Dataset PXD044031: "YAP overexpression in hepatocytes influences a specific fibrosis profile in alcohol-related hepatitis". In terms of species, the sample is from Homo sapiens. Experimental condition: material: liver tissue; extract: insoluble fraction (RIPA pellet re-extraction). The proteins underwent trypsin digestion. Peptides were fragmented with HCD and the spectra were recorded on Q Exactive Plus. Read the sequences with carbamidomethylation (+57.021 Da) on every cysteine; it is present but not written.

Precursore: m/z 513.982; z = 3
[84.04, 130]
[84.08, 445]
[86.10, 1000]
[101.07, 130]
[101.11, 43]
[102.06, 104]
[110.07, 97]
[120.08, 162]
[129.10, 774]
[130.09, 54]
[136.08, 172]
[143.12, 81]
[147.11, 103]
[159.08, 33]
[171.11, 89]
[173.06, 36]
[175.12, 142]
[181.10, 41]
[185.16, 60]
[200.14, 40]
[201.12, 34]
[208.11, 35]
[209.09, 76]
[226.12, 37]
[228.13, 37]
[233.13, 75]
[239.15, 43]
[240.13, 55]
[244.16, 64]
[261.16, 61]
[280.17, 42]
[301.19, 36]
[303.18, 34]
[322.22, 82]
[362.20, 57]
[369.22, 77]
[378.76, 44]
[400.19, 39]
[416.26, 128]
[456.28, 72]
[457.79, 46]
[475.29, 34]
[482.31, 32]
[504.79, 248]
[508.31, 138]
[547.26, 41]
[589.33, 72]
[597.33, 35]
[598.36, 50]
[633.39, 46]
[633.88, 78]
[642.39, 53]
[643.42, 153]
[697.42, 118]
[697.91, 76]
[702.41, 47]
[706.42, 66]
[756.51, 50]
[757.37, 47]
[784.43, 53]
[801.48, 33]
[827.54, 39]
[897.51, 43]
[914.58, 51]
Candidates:
* KQQQLSALKVLQR, secure
Mods: none
Calculated monoisotopic mass: 1538.9257 Da
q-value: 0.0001
Species: Homo sapiens
Peaks accounted for: immonium Q-NH3 at 84.04; immonium K-NH3 at 84.08; immonium L/I at 86.10; immonium Q at 101.07; a1 at 101.11; b2-H2O(2+) at 120.08; int(SA) at 159.08; y1 at 175.12; int(LS) at 201.12; b2-H2O at 239.15; b2-NH3 at 240.13; y2 at 303.18; y5(2+) at 322.22; y6(2+) at 378.76; y3 at 416.26; y8(2+) at 457.79; b9-NH3(2+) at 504.79; parent-NH3(3+) at 508.31; y11-H2O(2+) at 633.39; y11-NH3(2+) at 633.88; y11(2+) at 642.39; y5 at 643.42; y12-H2O(2+) at 697.42; y12-NH3(2+) at 697.91; y12(2+) at 706.42; y6 at 756.51; b7 at 784.43; y7 at 827.54; b8 at 897.51; y8 at 914.58